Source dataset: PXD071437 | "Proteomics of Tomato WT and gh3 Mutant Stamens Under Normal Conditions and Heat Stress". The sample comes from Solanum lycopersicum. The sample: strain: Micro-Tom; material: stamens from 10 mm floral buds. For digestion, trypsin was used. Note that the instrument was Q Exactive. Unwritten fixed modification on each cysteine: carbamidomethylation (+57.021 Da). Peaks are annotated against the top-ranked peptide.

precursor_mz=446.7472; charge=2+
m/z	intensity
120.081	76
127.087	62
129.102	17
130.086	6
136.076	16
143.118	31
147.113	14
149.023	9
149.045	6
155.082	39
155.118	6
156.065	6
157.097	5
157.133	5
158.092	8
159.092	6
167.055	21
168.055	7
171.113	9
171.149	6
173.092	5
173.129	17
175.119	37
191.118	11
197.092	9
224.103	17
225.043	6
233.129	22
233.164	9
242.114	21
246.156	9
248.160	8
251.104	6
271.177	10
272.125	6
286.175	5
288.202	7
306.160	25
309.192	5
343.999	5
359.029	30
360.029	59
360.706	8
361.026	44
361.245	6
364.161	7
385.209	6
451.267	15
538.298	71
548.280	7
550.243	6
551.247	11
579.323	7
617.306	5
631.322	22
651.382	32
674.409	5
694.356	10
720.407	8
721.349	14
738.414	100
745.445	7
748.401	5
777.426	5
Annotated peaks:
175.119: y1
288.202: y2
451.267: y3
538.298: y4
651.382: y5
738.414: y6
155.082: b2
242.114: b3
158.092: y1-NH3
271.177: y2-NH3
720.407: y6-H2O
360.706: y6-H2O++
224.103: b3-H2O
127.087: a2
251.104: int SY
385.209: int PSLS
136.076: immonium Y
ID: GPSLSYLR (0.99)
PTMs: none | Monoisotopic mass: 891.4814 Da | Matched intensity: 43% | Cleavages seen: 6 of 7 | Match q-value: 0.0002 | Measured neutral mass: 891.480 Da